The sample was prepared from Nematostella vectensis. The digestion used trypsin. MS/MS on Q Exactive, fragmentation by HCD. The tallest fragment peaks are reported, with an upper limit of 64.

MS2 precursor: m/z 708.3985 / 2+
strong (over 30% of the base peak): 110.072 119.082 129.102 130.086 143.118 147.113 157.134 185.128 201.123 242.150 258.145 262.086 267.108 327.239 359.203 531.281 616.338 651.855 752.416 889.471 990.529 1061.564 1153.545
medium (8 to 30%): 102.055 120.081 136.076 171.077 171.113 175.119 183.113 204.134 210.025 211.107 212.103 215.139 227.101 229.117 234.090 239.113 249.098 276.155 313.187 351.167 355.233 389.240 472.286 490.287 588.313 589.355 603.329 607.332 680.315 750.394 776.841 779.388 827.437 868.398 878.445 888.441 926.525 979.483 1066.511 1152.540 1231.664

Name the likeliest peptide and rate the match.
LAGIATHYVTLEK, very strong

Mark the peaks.
immonium E (102.055), immonium H (110.072), y_1-H2O (129.102), y_1-NH3 (130.086), immonium Y (136.076), GI-CO internal (143.118), y_1 (147.113), a_2 (157.134), GI internal (171.113), VT-H2O internal (183.113), b_2 (185.128), VT internal (201.123), TL internal (215.139), TH internal (239.113), b_3 (242.150), y_2-H2O (258.145), y_2 (276.155), AGIA internal (313.187), a_4 (327.239), b_4 (355.233), y_3 (389.240), y_4 (490.287), y_9++ (531.281), y_5 (589.355), y_11-H2O++ (607.332), y_11++ (616.338), y_12++ (651.855), y_6 (752.416), b_8 (827.437), y_7 (889.471), y_8 (990.529), y_9 (1061.564), y_11 (1231.664)
Likely interfering peptide: TC[+57.0215]SSNNFMLPSR/2 at m/z 707.31, with y_1 (175.119), b_2 (262.086), y_3 (359.203), y_4 (472.286), y_5 (603.329), y_6 (750.394), y_10 (1152.540)